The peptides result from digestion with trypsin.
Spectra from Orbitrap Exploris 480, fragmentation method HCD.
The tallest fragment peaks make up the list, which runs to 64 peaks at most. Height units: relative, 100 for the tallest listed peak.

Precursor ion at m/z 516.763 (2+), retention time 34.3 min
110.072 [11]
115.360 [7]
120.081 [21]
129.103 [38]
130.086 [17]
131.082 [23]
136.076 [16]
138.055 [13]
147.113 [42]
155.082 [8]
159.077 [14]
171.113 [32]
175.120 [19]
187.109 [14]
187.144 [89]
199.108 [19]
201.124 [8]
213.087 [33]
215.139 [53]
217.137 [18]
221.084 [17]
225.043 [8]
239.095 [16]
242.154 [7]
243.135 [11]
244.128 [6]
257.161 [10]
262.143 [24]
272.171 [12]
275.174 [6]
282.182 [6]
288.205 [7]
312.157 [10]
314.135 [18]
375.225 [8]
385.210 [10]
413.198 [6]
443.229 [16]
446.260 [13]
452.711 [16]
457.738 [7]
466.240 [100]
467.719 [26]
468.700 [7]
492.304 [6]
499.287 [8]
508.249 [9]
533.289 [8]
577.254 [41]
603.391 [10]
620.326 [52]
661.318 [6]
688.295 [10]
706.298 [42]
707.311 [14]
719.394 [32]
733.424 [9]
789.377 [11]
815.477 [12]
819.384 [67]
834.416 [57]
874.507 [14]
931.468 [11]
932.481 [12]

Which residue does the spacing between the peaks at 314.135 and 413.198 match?
Peak-to-peak difference 99.063; matches valine (V), residue mass 99.068.

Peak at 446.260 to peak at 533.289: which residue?
The interval measures 87.029 and matches serine (S), residue mass 87.032.

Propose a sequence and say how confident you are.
{"TPDVSSALDK": "high"}

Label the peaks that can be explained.
129.103: y1-18, 130.086: y1-17, 147.113: y1, 171.113: a2, 199.108: b2, 244.128: y2-18, 262.143: y2, 312.157: internal-PDV, 314.135: b3, 375.225: y3, 385.210: a4, 413.198: b4, 446.260: y4, 466.240: y9(2+), 508.249: p-17(2+), 533.289: y5, 620.326: y6, 719.394: y7, 834.416: y8, 931.468: y9

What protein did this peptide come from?
Apolipoprotein C-I (APOC1, P02654), residues 27 to 36.

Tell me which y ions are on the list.
y1, y2, y3, y4, y5, y6, y7, y8 and y9.

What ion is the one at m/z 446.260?
Ion y4 is the peak at m/z 446.260: the last 4 residues (ALDK), charge 1+.